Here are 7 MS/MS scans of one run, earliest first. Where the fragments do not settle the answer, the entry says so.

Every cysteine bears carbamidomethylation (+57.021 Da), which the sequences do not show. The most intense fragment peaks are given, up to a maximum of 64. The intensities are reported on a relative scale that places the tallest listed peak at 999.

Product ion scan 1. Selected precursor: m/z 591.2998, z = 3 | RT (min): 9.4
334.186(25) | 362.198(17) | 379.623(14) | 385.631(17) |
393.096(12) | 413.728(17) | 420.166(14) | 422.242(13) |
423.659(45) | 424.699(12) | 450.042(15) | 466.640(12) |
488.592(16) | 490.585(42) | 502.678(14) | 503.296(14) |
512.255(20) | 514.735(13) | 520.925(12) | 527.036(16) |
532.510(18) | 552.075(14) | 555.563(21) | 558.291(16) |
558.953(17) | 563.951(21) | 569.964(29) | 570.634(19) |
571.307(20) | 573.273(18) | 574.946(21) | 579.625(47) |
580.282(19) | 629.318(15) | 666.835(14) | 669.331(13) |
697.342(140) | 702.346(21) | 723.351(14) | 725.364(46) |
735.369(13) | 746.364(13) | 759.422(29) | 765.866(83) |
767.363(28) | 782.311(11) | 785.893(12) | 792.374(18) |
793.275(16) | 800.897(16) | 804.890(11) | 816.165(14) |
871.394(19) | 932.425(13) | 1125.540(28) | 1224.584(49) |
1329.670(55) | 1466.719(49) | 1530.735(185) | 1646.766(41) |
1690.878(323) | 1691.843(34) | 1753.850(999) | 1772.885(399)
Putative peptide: QLHGLTM[+15.9949]HSERPGHR
Estimated probability: 0.60
Annotation:
334.186(25) unknown | 362.198(17) unknown | 379.623(14) unknown | 385.631(17) unknown |
393.096(12) unknown | 413.728(17) unknown | 420.166(14) unknown | 422.242(13) unknown |
423.659(45) unknown | 424.699(12) unknown | 450.042(15) unknown | 466.640(12) unknown |
488.592(16) unknown | 490.585(42) unknown | 502.678(14) unknown | 503.296(14) unknown |
512.255(20) unknown | 514.735(13) unknown | 520.925(12) unknown | 527.036(16) unknown |
532.510(18) unknown | 552.075(14) unknown | 555.563(21) unknown | 558.291(16) unknown |
558.953(17) unknown | 563.951(21) unknown | 569.964(29) precursor-64^3+ | 570.634(19) unknown |
571.307(20) unknown | 573.273(18) unknown | 574.946(21) unknown | 579.625(47) unknown |
580.282(19) unknown | 629.318(15) unknown | 666.835(14) unknown | 669.331(13) unknown |
697.342(140) y12^2+ | 702.346(21) b12^2+ | 723.351(14) unknown | 725.364(46) unknown |
735.369(13) unknown | 746.364(13) unknown | 759.422(29) unknown | 765.866(83) y13^2+ |
767.363(28) unknown | 782.311(11) unknown | 785.893(12) unknown | 792.374(18) unknown |
793.275(16) unknown | 800.897(16) unknown | 804.890(11) unknown | 816.165(14) unknown |
871.394(19) unknown | 932.425(13) unknown | 1125.540(28) unknown | 1224.584(49) unknown |
1329.670(55) y12-64 | 1466.719(49) unknown | 1530.735(185) y13 | 1646.766(41) unknown |
1690.878(323) unknown | 1691.843(34) unknown | 1753.850(999) unknown | 1772.885(399) unknown

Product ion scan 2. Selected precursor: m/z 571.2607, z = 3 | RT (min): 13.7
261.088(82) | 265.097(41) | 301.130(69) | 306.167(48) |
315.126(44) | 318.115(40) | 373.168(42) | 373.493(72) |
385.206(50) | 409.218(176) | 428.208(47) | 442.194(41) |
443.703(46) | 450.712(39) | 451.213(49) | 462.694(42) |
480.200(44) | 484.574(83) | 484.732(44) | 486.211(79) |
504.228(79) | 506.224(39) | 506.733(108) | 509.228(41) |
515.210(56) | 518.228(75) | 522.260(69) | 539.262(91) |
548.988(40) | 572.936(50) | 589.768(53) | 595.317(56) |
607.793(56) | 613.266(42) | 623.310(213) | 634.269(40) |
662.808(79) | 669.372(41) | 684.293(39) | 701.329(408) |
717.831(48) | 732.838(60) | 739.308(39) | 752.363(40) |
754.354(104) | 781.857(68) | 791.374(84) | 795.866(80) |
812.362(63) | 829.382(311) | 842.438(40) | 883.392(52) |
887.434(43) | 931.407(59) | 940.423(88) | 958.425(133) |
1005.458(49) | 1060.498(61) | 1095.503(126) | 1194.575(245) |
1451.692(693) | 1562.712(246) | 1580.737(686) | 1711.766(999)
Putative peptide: MEKEVHEQYEYAR
Estimated probability: 0.99
Annotation:
261.088(82) b2 | 265.097(41) unknown | 301.130(69) unknown | 306.167(48) unknown |
315.126(44) unknown | 318.115(40) unknown | 373.168(42) unknown | 373.493(72) unknown |
385.206(50) unknown | 409.218(176) y3 | 428.208(47) unknown | 442.194(41) b7^2+ |
443.703(46) unknown | 450.712(39) unknown | 451.213(49) unknown | 462.694(42) unknown |
480.200(44) unknown | 484.574(83) unknown | 484.732(44) unknown | 486.211(79) unknown |
504.228(79) unknown | 506.224(39) b8^2+ | 506.733(108) unknown | 509.228(41) unknown |
515.210(56) unknown | 518.228(75) b4 | 522.260(69) unknown | 539.262(91) unknown |
548.988(40) unknown | 572.936(50) unknown | 589.768(53) unknown | 595.317(56) unknown |
607.793(56) unknown | 613.266(42) unknown | 623.310(213) unknown | 634.269(40) unknown |
662.808(79) unknown | 669.372(41) unknown | 684.293(39) y5-17 | 701.329(408) y5 |
717.831(48) y11-17^2+ | 732.838(60) unknown | 739.308(39) unknown | 752.363(40) unknown |
754.354(104) b6 | 781.857(68) y12-18^2+ | 791.374(84) unknown | 795.866(80) unknown |
812.362(63) y6-17 | 829.382(311) y6 | 842.438(40) unknown | 883.392(52) b7 |
887.434(43) unknown | 931.407(59) unknown | 940.423(88) y7-18 | 958.425(133) y7 |
1005.458(49) unknown | 1060.498(61) unknown | 1095.503(126) y8 | 1194.575(245) y9 |
1451.692(693) y11 | 1562.712(246) y12-18 | 1580.737(686) y12 | 1711.766(999) precursor

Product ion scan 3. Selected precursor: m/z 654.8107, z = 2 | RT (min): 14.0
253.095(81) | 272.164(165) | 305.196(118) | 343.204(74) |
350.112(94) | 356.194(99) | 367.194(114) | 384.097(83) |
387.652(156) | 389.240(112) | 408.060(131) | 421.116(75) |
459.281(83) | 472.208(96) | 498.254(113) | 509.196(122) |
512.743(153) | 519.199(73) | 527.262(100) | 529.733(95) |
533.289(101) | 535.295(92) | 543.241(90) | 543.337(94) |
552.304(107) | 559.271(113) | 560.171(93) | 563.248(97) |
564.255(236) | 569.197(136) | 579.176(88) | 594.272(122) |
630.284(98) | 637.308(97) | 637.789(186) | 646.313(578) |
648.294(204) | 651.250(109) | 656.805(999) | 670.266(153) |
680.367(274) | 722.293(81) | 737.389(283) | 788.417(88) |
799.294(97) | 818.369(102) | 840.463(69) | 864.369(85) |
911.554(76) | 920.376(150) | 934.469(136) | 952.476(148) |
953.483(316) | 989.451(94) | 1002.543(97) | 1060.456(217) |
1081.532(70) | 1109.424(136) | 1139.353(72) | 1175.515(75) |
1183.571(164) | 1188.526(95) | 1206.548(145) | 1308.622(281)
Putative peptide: NNQNTGGAYIEK
Estimated probability: 0.90
Annotation:
253.095(81) unknown | 272.164(165) unknown | 305.196(118) unknown | 343.204(74) unknown |
350.112(94) unknown | 356.194(99) unknown | 367.194(114) unknown | 384.097(83) unknown |
387.652(156) unknown | 389.240(112) y3 | 408.060(131) unknown | 421.116(75) unknown |
459.281(83) unknown | 472.208(96) unknown | 498.254(113) unknown | 509.196(122) unknown |
512.743(153) unknown | 519.199(73) unknown | 527.262(100) unknown | 529.733(95) unknown |
533.289(101) unknown | 535.295(92) unknown | 543.241(90) unknown | 543.337(94) unknown |
552.304(107) y4 | 559.271(113) unknown | 560.171(93) unknown | 563.248(97) unknown |
564.255(236) unknown | 569.197(136) unknown | 579.176(88) unknown | 594.272(122) unknown |
630.284(98) unknown | 637.308(97) unknown | 637.789(186) unknown | 646.313(578) unknown |
648.294(204) unknown | 651.250(109) unknown | 656.805(999) unknown | 670.266(153) unknown |
680.367(274) y6 | 722.293(81) unknown | 737.389(283) y7 | 788.417(88) unknown |
799.294(97) unknown | 818.369(102) unknown | 840.463(69) unknown | 864.369(85) unknown |
911.554(76) unknown | 920.376(150) b9 | 934.469(136) y9-18 | 952.476(148) y9 |
953.483(316) unknown | 989.451(94) unknown | 1002.543(97) unknown | 1060.456(217) unknown |
1081.532(70) unknown | 1109.424(136) unknown | 1139.353(72) unknown | 1175.515(75) unknown |
1183.571(164) unknown | 1188.526(95) unknown | 1206.548(145) unknown | 1308.622(281) precursor

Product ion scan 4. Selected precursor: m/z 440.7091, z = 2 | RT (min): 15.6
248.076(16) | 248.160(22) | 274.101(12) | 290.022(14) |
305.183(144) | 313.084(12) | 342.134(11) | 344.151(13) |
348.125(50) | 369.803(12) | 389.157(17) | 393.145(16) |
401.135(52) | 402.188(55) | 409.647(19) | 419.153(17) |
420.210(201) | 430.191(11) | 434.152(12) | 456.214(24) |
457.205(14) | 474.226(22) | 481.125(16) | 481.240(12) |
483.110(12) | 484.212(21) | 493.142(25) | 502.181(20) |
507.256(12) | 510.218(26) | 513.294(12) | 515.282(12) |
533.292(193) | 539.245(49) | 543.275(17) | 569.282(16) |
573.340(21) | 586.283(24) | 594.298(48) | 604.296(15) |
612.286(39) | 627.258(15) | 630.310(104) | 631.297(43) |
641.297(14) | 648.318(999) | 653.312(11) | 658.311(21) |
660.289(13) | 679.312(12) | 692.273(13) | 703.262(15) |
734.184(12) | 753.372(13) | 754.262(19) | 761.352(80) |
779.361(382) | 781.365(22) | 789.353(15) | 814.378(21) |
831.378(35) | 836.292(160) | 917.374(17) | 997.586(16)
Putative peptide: TMDIDGTK
Estimated probability: 0.99
Annotation:
248.076(16) unknown | 248.160(22) y2 | 274.101(12) internal DGT | 290.022(14) unknown |
305.183(144) y3 | 313.084(12) unknown | 342.134(11) unknown | 344.151(13) unknown |
348.125(50) b3 | 369.803(12) unknown | 389.157(17) unknown | 393.145(16) unknown |
401.135(52) unknown | 402.188(55) unknown | 409.647(19) unknown | 419.153(17) unknown |
420.210(201) y4 | 430.191(11) unknown | 434.152(12) unknown | 456.214(24) unknown |
457.205(14) unknown | 474.226(22) unknown | 481.125(16) unknown | 481.240(12) unknown |
483.110(12) unknown | 484.212(21) unknown | 493.142(25) unknown | 502.181(20) unknown |
507.256(12) unknown | 510.218(26) unknown | 513.294(12) unknown | 515.282(12) y5-18 |
533.292(193) y5 | 539.245(49) unknown | 543.275(17) unknown | 569.282(16) unknown |
573.340(21) unknown | 586.283(24) unknown | 594.298(48) unknown | 604.296(15) unknown |
612.286(39) unknown | 627.258(15) unknown | 630.310(104) y6-18 | 631.297(43) y6-17 |
641.297(14) unknown | 648.318(999) y6 | 653.312(11) unknown | 658.311(21) unknown |
660.289(13) unknown | 679.312(12) unknown | 692.273(13) unknown | 703.262(15) unknown |
734.184(12) unknown | 753.372(13) unknown | 754.262(19) unknown | 761.352(80) y7-18 |
779.361(382) y7 | 781.365(22) unknown | 789.353(15) unknown | 814.378(21) unknown |
831.378(35) unknown | 836.292(160) unknown | 917.374(17) unknown | 997.586(16) unknown

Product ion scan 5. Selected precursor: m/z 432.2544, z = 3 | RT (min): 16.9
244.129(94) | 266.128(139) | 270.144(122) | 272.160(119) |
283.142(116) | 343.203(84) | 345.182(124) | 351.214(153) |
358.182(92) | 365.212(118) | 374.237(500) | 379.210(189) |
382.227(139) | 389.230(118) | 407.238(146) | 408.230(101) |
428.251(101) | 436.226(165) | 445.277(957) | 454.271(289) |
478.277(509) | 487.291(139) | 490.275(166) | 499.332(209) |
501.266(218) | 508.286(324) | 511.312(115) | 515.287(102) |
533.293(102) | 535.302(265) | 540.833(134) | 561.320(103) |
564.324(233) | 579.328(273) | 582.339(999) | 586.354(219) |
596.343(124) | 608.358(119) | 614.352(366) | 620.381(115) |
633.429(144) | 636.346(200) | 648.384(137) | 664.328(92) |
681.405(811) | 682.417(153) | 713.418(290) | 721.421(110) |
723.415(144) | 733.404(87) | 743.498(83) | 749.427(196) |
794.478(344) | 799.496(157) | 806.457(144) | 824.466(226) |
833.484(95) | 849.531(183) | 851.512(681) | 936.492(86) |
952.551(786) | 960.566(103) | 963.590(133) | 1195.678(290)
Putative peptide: VDKTGIVHAGIGK
Estimated probability: 0.99
Annotation:
244.129(94) internal DK | 266.128(139) unknown | 270.144(122) unknown | 272.160(119) internal TGI |
283.142(116) unknown | 343.203(84) b3 | 345.182(124) unknown | 351.214(153) unknown |
358.182(92) unknown | 365.212(118) unknown | 374.237(500) y4 | 379.210(189) internal HAGI |
382.227(139) unknown | 389.230(118) y8-17^2+ | 407.238(146) internal GIVH | 408.230(101) unknown |
428.251(101) y5-17 | 436.226(165) unknown | 445.277(957) y5 | 454.271(289) unknown |
478.277(509) unknown | 487.291(139) unknown | 490.275(166) unknown | 499.332(209) unknown |
501.266(218) b5 | 508.286(324) unknown | 511.312(115) unknown | 515.287(102) unknown |
533.293(102) unknown | 535.302(265) unknown | 540.833(134) y11^2+ | 561.320(103) unknown |
564.324(233) unknown | 579.328(273) unknown | 582.339(999) y6 | 586.354(219) a6 |
596.343(124) b6-18 | 608.358(119) unknown | 614.352(366) b6 | 620.381(115) unknown |
633.429(144) unknown | 636.346(200) unknown | 648.384(137) unknown | 664.328(92) unknown |
681.405(811) y7 | 682.417(153) unknown | 713.418(290) b7 | 721.421(110) unknown |
723.415(144) unknown | 733.404(87) unknown | 743.498(83) unknown | 749.427(196) unknown |
794.478(344) y8 | 799.496(157) unknown | 806.457(144) unknown | 824.466(226) unknown |
833.484(95) unknown | 849.531(183) unknown | 851.512(681) y9 | 936.492(86) unknown |
952.551(786) y10 | 960.566(103) unknown | 963.590(133) unknown | 1195.678(290) y12

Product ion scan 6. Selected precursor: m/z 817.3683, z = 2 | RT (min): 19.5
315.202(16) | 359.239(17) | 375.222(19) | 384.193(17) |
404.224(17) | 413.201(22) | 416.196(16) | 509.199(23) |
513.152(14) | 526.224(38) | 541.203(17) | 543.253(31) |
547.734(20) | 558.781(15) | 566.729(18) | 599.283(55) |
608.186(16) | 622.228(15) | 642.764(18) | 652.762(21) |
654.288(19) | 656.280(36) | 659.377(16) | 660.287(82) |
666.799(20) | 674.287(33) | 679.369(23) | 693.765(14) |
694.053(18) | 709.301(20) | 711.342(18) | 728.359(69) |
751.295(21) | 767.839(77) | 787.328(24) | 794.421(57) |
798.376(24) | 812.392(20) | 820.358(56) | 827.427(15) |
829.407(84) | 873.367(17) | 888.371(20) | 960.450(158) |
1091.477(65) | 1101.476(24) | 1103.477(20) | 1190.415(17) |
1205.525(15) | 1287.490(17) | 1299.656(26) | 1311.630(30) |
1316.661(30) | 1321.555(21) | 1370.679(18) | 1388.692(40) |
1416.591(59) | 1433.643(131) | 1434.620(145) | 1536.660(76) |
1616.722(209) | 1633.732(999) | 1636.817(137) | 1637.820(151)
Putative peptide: VTNNNMMTDTHIDK
Estimated probability: 0.99
Annotation:
315.202(16) unknown | 359.239(17) unknown | 375.222(19) y3 | 384.193(17) unknown |
404.224(17) unknown | 413.201(22) unknown | 416.196(16) unknown | 509.199(23) unknown |
513.152(14) unknown | 526.224(38) b5-17 | 541.203(17) unknown | 543.253(31) b5 |
547.734(20) unknown | 558.781(15) unknown | 566.729(18) unknown | 599.283(55) unknown |
608.186(16) unknown | 622.228(15) unknown | 642.764(18) unknown | 652.762(21) unknown |
654.288(19) unknown | 656.280(36) b6-18 | 659.377(16) unknown | 660.287(82) y11^2+ |
666.799(20) unknown | 674.287(33) b6 | 679.369(23) unknown | 693.765(14) unknown |
694.053(18) unknown | 709.301(20) unknown | 711.342(18) y6-17 | 728.359(69) y6 |
751.295(21) unknown | 767.839(77) y13^2+ | 787.328(24) b7-18 | 794.421(57) unknown |
798.376(24) unknown | 812.392(20) y7-17 | 820.358(56) unknown | 827.427(15) unknown |
829.407(84) y7 | 873.367(17) unknown | 888.371(20) b8-18 | 960.450(158) y8 |
1091.477(65) y9 | 1101.476(24) unknown | 1103.477(20) unknown | 1190.415(17) unknown |
1205.525(15) y10 | 1287.490(17) unknown | 1299.656(26) unknown | 1311.630(30) unknown |
1316.661(30) unknown | 1321.555(21) unknown | 1370.679(18) unknown | 1388.692(40) unknown |
1416.591(59) y12-17 | 1433.643(131) y12 | 1434.620(145) unknown | 1536.660(76) unknown |
1616.722(209) unknown | 1633.732(999) precursor | 1636.817(137) unknown | 1637.820(151) unknown

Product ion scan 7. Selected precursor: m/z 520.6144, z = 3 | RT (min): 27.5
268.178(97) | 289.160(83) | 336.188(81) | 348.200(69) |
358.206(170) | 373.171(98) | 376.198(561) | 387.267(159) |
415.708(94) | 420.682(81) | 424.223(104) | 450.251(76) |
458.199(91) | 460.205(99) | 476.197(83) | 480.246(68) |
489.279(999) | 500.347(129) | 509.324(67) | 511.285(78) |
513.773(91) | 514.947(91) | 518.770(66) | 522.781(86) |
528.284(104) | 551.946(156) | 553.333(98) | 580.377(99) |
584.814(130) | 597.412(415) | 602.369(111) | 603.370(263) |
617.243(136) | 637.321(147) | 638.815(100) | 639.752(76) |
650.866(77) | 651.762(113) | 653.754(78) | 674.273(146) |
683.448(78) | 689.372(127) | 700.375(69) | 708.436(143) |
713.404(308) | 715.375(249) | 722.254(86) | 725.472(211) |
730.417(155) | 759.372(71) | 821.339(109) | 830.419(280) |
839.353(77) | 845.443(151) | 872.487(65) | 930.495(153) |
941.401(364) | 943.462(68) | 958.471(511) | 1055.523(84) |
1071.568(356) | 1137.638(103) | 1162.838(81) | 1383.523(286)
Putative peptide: KRPEGFDQLISGGR
Estimated probability: 0.90
Annotation:
268.178(97) b2-17 | 289.160(83) y3 | 336.188(81) unknown | 348.200(69) unknown |
358.206(170) unknown | 373.171(98) unknown | 376.198(561) y4 | 387.267(159) unknown |
415.708(94) b7^2+ | 420.682(81) unknown | 424.223(104) unknown | 450.251(76) unknown |
458.199(91) unknown | 460.205(99) unknown | 476.197(83) unknown | 480.246(68) unknown |
489.279(999) y5 | 500.347(129) unknown | 509.324(67) unknown | 511.285(78) unknown |
513.773(91) unknown | 514.947(91) precursor-17^3+ | 518.770(66) unknown | 522.781(86) unknown |
528.284(104) unknown | 551.946(156) unknown | 553.333(98) unknown | 580.377(99) unknown |
584.814(130) unknown | 597.412(415) unknown | 602.369(111) y6 | 603.370(263) unknown |
617.243(136) unknown | 637.321(147) unknown | 638.815(100) unknown | 639.752(76) unknown |
650.866(77) unknown | 651.762(113) unknown | 653.754(78) unknown | 674.273(146) internal PEGFDQ |
683.448(78) unknown | 689.372(127) unknown | 700.375(69) unknown | 708.436(143) unknown |
713.404(308) y7-17 | 715.375(249) b6 | 722.254(86) unknown | 725.472(211) unknown |
730.417(155) y7 | 759.372(71) unknown | 821.339(109) unknown | 830.419(280) b7 |
839.353(77) unknown | 845.443(151) y8 | 872.487(65) unknown | 930.495(153) unknown |
941.401(364) unknown | 943.462(68) unknown | 958.471(511) b8 | 1055.523(84) unknown |
1071.568(356) b9 | 1137.638(103) unknown | 1162.838(81) unknown | 1383.523(286) unknown

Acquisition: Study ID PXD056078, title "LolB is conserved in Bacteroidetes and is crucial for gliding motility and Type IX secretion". Origin (species): Flavobacterium johnsoniae. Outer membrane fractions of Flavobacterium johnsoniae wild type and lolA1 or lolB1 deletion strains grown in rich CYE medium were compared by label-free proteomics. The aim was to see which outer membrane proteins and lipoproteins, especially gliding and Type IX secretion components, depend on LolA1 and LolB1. The protease used was trypsin. Analysis was carried out on timsTOF Pro.